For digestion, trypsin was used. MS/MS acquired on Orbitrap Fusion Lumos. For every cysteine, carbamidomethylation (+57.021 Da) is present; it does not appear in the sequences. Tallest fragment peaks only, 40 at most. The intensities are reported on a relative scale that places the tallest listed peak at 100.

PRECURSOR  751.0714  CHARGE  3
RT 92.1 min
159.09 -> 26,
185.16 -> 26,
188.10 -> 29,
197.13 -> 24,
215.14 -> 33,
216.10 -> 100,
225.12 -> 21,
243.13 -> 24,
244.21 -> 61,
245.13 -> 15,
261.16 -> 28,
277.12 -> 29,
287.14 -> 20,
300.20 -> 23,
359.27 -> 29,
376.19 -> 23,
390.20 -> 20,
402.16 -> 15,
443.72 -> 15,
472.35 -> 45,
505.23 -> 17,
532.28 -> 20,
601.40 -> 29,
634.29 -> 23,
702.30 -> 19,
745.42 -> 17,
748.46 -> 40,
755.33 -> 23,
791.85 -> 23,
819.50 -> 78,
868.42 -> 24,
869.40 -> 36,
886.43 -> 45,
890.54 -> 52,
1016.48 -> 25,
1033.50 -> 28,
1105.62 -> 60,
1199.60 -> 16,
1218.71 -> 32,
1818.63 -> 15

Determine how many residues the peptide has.
Number of residues: 21.

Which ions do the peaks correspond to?
359.27 y3 +LVK, 472.35 y4 +I, 601.40 y5 +E, 748.46 y6 +F, 819.50 y7 +A, 890.54 y8 +A, 1105.62 y10 +SQ, 1218.71 y11 +L, 216.10 b2 +NT, 402.16 b4 +EG, 702.30 b7 +VNS, 886.43 b9 +AL, 1033.50 b10 +F, 755.33 b8-H2O, 868.42 b9-H2O, 869.40 b9-NH3, 1016.48 b10-NH3, 188.10 a2, 215.14 internal-EI-CO, 225.12 internal-EI-H2O, 243.13 internal-EI, 261.16 internal-LF, 277.12 internal-FE, 287.14 internal-SQA, 390.20 internal-FEI

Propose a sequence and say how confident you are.
NTEGVNSALFLSQAAFEILVK (very high)

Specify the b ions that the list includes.
b2, b4, b7, b9 and b10.

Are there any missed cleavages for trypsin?
There are none.

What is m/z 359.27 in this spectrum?
At m/z 359.27 the ion is y3, which denotes the last 3 residues (LVK), charge 1+.